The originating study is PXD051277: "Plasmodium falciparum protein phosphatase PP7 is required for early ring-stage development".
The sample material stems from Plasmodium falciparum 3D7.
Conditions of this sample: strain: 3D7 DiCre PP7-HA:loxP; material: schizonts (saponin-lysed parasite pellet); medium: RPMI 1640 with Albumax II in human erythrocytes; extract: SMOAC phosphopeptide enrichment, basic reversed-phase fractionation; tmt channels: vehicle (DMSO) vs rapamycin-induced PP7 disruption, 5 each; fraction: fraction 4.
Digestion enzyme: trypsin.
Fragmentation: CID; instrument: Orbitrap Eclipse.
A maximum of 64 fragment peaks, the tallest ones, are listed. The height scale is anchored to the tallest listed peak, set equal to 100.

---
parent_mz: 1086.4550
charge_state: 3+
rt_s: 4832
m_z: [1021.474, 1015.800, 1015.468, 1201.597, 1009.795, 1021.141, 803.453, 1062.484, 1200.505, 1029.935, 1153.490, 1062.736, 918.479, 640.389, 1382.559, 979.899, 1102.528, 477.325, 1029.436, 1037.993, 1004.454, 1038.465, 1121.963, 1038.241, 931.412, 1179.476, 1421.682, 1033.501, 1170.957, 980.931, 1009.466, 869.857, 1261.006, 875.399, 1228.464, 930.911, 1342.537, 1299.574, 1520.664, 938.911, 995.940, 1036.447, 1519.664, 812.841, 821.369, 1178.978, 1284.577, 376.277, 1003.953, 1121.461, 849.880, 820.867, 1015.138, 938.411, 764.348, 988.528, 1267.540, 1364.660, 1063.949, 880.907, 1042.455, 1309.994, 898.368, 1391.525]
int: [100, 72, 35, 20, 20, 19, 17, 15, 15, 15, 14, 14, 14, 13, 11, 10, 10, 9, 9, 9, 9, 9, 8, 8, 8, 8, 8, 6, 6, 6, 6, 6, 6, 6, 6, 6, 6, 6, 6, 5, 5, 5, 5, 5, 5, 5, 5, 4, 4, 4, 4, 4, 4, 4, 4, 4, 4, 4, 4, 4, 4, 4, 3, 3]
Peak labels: [(376.277, "y1"), (477.325, "y2"), (640.389, "y3"), (803.453, "y4"), (812.841, "b12++"), (820.867, "b13-H3PO4++"), (821.369, "b13-H3PO4++ isotope"), (869.857, "b13++"), (875.399, "b6"), (898.368, "b14++"), (918.479, "y5"), (930.911, "b15-H3PO4++"), (931.412, "b15-H3PO4++ isotope"), (938.411, "y13++"), (938.911, "y13++ isotope"), (979.899, "b15++"), (1003.953, "y15-H3PO4++"), (1004.454, "y15-H3PO4++ isotope"), (1029.436, "b16++"), (1029.935, "b16++ isotope"), (1033.501, "y6"), (1038.465, "b7"), (1063.949, "b17-H3PO4++"), (1102.528, "y7-H3PO4"), (1121.461, "b18-H3PO4++"), (1121.963, "b18-H3PO4++ isotope"), (1153.490, "b8"), (1178.978, "b19-H3PO4++"), (1179.476, "b19-H3PO4++ isotope"), (1200.505, "y7"), (1201.597, "y8-H3PO4"), (1267.540, "b9"), (1284.577, "b10-H3PO4"), (1299.574, "y8"), (1364.660, "y9-H3PO4"), (1382.559, "b10"), (1421.682, "y10-H3PO4"), (1519.664, "y10"), (1520.664, "y10 isotope")]
Potential peptides:
* [+229.1629]-VGS[+79.9663]HNAYDNDQNNGYVS[+79.9663]DDYYTK[+229.1629]	high, 99%
Modified residues: a TMT 6/10/11-plex tag on the N-terminus, phosphorylation on S3, phosphorylation on S17 and a TMT 6/10/11-plex tag on K23
Chemical formula: C128[13C]8H197N33[15N]2O54P2
Calculated mass: 3256.3429 Da
Precursor error: +0.1 ppm
Explained intensity: 45%
Bond coverage: 16 of 22
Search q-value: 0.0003
Organism: Plasmodium falciparum
Order taken from the database: V1-A6, Q11-N12